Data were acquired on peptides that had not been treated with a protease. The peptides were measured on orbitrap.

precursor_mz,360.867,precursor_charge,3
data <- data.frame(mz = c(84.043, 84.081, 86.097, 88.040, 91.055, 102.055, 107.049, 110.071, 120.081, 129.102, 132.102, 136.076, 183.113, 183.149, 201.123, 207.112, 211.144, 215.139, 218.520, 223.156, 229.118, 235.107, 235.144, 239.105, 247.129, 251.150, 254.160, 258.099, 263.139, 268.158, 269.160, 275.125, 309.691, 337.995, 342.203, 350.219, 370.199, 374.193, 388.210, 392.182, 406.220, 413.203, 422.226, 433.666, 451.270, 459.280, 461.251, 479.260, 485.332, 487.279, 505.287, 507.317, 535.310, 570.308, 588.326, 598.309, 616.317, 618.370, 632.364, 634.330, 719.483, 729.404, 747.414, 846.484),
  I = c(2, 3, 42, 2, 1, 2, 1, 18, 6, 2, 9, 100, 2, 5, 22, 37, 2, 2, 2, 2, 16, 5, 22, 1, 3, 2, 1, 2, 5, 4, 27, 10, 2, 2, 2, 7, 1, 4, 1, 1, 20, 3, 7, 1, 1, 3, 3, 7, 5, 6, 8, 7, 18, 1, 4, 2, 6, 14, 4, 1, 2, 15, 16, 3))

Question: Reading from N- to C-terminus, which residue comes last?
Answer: It is leucine or isoleucine (L/I).

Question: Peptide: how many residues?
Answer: Number of residues: 9.

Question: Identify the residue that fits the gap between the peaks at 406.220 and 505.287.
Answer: The gap is 99.067, which matches valine (V), residue mass 99.068.

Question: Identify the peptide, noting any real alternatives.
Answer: AYVELVHHI
Estimated confidence: near certain

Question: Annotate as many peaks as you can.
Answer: {"84.043": "imm. E-H2O", "86.097": "imm. L/I", "102.055": "imm. E", "110.071": "imm. H", "132.102": "y1", "136.076": "imm. Y", "201.123": "int VE-CO", "207.112": "a2", "229.118": "int VE", "235.107": "b2", "235.144": "int YV-CO", "247.129": "int HH-CO", "251.150": "y2-H2O", "263.139": "int YV", "269.160": "y2", "275.125": "int HH", "309.691": "y5²⁺", "342.203": "int VEL", "350.219": "int LVH", "374.193": "int VHH", "388.210": "y3-H2O", "392.182": "int YVE", "406.220": "y3", "479.260": "int ELVH", "487.279": "y4-H2O", "505.287": "y4", "618.370": "y5", "729.404": "y6-H2O", "747.414": "y6", "846.484": "y7"}

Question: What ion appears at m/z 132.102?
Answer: m/z 132.102: y1, the last residue (I), charge 1+.

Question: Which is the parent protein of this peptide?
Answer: Mitochondrial tRNA methylthiotransferase CDK5RAP1 (CDK5RAP1, Q96SZ6), residues 421 to 429.